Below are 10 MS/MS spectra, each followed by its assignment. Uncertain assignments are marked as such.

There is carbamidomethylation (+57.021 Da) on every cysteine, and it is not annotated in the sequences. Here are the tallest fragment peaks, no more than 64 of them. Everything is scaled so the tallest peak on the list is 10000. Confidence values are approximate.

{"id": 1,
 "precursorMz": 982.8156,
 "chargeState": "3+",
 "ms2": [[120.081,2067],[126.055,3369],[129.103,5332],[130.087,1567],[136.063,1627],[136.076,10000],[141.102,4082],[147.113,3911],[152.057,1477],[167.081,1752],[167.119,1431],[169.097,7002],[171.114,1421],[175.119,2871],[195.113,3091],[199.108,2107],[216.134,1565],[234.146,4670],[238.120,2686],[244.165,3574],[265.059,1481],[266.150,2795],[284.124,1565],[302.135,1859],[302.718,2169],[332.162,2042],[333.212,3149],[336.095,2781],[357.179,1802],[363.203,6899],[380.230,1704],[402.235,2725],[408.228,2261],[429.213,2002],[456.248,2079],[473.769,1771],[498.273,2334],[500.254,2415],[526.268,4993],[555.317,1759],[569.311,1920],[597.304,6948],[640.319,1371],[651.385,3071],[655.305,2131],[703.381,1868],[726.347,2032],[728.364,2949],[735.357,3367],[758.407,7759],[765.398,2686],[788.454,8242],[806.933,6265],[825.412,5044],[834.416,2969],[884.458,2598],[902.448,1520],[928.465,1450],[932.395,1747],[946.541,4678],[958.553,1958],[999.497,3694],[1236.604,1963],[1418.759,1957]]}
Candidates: {"S[Phospho]PAPPPAYAPAYAPPPAYEAVPTSAVVSK": 0.90}
Explained peaks: 147.113 is y1; 234.146 is y2; 333.212 is y3; 788.454 is y8; 958.553 is y10; 1418.759 is y14; 758.407 is y15^2+; 806.933 is y16^2+; 265.059 is b2; 336.095 is b3; 932.395 is b9; 129.103 is y1-18; 130.087 is y1-17; 216.134 is y2-18; 167.081 is b2-98; 238.120 is b3-98; 834.416 is b9-98; 1236.604 is b13-98; 266.150 is internal PAP; 332.162 is internal PAY; 357.179 is internal PTSA; 363.203 is internal PAPP; 429.213 is internal PPAY; 456.248 is internal PTSAV; 500.254 is internal PPAYA; 526.268 is internal PPPAY; 555.317 is internal PTSAVV; 597.304 is internal PPPAYA; 655.305 is internal PPPAYE; 136.076 is Imm-Y

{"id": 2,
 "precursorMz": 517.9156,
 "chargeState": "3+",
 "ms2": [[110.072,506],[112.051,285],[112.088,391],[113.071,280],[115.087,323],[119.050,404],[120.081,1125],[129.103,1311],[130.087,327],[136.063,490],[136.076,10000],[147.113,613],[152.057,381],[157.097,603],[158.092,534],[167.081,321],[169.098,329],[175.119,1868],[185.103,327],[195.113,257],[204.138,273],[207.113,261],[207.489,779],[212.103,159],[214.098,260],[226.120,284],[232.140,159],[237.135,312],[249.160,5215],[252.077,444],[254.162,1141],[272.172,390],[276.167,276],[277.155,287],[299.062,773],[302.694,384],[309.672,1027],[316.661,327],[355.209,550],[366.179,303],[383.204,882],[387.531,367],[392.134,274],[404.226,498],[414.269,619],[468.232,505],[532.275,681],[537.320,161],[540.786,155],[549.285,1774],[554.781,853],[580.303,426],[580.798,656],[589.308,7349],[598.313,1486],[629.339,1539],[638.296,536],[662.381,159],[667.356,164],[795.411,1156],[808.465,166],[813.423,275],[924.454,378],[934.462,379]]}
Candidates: {"YIPREPS[Phospho]PQQTR": 0.99}
Explained peaks: 175.119 is y1; 276.167 is y2; 404.226 is y3; 629.339 is y5; 638.296 is y10^2+; 277.155 is b2; 158.092 is y1-17; 795.411 is y7-98; 924.454 is y8-98; 540.786 is y9-98^2+; 589.308 is y10-98^2+; 249.160 is a2; 226.120 is internal PQ; 254.162 is internal PR; 383.204 is internal PRE; 112.088 is Imm-R-17; 136.076 is Imm-Y

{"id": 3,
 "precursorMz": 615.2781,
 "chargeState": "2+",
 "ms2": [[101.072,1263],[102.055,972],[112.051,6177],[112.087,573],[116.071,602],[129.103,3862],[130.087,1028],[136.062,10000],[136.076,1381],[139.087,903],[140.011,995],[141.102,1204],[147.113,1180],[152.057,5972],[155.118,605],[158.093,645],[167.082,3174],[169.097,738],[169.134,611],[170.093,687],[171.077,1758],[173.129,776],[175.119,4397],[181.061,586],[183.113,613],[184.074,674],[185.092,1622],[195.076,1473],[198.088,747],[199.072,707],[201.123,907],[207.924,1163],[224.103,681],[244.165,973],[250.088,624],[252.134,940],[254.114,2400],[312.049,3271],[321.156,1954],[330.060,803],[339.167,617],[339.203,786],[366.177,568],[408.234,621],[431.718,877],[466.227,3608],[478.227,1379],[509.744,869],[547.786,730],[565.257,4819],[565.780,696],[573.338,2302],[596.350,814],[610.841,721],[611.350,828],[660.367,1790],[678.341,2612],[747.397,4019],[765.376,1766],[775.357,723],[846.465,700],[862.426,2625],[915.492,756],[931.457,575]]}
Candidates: {"LSS[Phospho]PSLSSSER": 0.90}
Explained peaks: 175.119 is y1; 478.227 is y4; 565.257 is y5; 678.341 is y6; 765.376 is y7; 862.426 is y8; 431.718 is y8^2+; 201.123 is b2; 158.093 is y1-17; 466.227 is y9-98^2+; 509.744 is y10-98^2+; 183.113 is b2-18; 173.129 is a2; 102.055 is Imm-E; 112.087 is Imm-R-17

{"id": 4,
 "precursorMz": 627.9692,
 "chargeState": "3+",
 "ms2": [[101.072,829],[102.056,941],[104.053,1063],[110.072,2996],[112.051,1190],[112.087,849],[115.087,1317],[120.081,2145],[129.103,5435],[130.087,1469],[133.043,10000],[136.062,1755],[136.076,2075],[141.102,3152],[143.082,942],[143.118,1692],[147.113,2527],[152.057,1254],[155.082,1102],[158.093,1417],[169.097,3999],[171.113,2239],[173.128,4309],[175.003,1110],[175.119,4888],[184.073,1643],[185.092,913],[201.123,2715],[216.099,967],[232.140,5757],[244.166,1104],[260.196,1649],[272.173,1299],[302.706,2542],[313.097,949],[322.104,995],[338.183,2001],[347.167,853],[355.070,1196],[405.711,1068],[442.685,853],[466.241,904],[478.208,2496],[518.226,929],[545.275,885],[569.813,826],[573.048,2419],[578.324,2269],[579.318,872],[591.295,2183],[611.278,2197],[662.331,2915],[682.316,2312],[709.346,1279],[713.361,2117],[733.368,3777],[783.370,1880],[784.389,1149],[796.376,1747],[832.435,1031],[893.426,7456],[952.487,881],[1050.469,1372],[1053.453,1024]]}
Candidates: {"APPPPSPS[Phospho]PAAVAALMDGR": 0.55, "APPPPS[Phospho]PSPAAVAALMDGR": 0.45}
Too few site-determining ions to place the modification firmly.
Explained peaks (first sequence): 175.119 is y1; 232.140 is y2; 347.167 is y3; 478.208 is y4; 591.295 is y5; 662.331 is y6; 733.368 is y7; 832.435 is y8; 169.097 is b2; 1050.469 is b11; 158.093 is y1-17; 611.278 is y12-17^2+; 713.361 is b8-98; 952.487 is b11-98; 141.102 is a2; 104.053 is Imm-M; 112.087 is Imm-R-17

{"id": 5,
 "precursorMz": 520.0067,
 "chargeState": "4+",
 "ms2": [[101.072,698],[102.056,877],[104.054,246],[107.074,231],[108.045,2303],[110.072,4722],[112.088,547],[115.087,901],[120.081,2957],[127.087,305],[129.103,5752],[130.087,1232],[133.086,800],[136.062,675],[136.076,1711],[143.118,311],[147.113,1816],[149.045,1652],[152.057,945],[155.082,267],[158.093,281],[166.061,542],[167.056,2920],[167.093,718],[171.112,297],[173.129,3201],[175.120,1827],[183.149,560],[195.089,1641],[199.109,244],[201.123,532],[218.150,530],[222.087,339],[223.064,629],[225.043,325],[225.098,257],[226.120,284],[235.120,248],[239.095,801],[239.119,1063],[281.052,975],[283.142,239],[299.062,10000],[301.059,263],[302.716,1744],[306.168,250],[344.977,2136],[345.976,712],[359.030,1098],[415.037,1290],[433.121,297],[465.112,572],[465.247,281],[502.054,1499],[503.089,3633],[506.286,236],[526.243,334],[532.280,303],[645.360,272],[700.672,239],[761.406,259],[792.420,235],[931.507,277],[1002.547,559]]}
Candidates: no reliable match

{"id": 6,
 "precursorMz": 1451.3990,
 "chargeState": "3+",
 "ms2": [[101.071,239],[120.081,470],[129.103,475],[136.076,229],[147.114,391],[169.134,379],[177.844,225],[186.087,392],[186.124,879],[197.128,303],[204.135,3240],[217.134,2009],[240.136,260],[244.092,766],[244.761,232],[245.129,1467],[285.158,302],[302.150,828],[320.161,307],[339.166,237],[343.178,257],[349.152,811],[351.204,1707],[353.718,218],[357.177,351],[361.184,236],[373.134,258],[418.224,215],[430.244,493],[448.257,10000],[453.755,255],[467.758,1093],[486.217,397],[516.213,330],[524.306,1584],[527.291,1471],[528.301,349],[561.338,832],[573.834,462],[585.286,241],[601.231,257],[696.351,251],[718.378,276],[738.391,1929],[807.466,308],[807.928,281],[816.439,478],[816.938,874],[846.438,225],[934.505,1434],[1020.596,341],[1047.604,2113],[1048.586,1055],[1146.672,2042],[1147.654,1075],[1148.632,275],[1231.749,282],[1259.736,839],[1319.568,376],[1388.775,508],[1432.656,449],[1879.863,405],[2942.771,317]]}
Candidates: not identified

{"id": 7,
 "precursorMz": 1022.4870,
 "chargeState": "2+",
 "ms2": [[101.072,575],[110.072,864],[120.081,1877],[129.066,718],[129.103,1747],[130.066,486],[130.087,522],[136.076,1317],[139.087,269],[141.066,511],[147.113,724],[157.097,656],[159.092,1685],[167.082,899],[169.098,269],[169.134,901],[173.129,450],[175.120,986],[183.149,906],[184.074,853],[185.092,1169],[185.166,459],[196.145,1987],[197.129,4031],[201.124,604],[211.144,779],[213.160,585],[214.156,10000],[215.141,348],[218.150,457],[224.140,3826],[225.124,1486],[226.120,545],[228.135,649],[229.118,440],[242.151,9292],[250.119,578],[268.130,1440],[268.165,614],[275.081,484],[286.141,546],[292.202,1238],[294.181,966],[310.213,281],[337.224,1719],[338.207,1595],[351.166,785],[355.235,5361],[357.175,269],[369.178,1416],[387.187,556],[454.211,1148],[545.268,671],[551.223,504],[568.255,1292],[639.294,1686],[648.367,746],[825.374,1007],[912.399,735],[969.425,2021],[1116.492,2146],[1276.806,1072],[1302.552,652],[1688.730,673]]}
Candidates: no confident match

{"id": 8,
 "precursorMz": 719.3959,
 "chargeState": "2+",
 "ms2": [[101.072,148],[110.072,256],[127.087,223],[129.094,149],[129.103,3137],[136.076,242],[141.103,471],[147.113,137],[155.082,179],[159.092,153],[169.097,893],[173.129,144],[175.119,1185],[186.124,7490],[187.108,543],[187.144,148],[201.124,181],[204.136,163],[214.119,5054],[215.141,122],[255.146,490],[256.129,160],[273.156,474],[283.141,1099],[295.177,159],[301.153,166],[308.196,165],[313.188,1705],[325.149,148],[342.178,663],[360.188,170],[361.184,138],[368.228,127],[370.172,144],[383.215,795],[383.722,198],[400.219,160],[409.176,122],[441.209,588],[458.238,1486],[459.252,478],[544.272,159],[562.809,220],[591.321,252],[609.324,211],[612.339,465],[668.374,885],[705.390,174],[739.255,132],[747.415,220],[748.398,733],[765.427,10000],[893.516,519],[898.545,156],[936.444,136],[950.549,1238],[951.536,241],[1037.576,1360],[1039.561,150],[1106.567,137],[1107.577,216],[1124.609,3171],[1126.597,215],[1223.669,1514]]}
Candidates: no reliable match

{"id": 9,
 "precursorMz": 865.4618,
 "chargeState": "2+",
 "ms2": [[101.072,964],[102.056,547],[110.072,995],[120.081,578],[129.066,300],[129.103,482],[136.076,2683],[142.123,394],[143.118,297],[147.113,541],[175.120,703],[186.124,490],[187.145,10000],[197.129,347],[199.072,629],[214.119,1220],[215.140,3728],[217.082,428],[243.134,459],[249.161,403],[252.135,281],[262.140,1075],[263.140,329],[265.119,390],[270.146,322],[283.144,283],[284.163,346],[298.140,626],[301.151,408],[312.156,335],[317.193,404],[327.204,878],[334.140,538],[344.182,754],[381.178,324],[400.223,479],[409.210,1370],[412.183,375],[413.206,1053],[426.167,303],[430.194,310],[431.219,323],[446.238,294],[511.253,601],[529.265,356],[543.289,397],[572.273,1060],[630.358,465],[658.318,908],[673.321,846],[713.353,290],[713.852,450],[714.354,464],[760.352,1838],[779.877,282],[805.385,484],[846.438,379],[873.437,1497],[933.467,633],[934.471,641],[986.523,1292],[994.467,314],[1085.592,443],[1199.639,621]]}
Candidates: not identified

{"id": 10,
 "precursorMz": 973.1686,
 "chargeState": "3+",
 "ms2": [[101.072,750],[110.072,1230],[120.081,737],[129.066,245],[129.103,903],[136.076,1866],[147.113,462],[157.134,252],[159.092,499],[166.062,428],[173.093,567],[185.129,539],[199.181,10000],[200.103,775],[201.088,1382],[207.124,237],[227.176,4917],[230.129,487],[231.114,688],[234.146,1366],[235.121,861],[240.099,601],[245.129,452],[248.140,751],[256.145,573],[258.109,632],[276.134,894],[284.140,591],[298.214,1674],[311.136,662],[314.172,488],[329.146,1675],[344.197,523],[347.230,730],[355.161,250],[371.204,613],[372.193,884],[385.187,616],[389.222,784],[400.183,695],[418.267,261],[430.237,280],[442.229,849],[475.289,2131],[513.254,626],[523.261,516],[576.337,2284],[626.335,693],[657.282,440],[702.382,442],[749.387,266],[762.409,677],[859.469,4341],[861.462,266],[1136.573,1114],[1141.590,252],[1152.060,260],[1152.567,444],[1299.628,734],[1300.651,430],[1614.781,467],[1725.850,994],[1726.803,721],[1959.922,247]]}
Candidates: unidentified

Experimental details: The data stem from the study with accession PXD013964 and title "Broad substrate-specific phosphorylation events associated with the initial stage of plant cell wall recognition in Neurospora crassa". The origin of the sample is Neurospora crassa. Protease for the digest: trypsin. Tandem mass spectra were obtained on Q Exactive.